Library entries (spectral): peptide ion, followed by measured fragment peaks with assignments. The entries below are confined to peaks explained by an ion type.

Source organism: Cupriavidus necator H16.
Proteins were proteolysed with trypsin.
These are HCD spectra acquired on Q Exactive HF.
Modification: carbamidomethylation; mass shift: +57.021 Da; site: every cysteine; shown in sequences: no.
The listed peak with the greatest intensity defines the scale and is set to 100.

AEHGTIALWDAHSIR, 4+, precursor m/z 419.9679
157.134 39 internal IA-CO
159.092 69 imm W
175.119 26 y1
185.128 11 internal IA
187.144 69 internal TI-CO
195.088 13 internal HG
215.139 13 internal TI
256.651 20 y4++
292.170 29 y5++
302.113 13 internal WD
338.146 13 b3
349.683 26 y6++
375.235 40 y3
395.166 10 b4
434.209 91 y7-NH3++
442.722 85 y7++
478.205 31 b5-H2O
496.215 42 b5
499.265 32 y8++
512.294 31 y4
534.783 18 y9++
583.331 52 y5
591.285 19 b6-H2O
609.299 32 b6
662.328 9 b7-H2O
680.337 32 b7
698.358 100 y6
884.438 39 y7
Assignment confidence: 0.99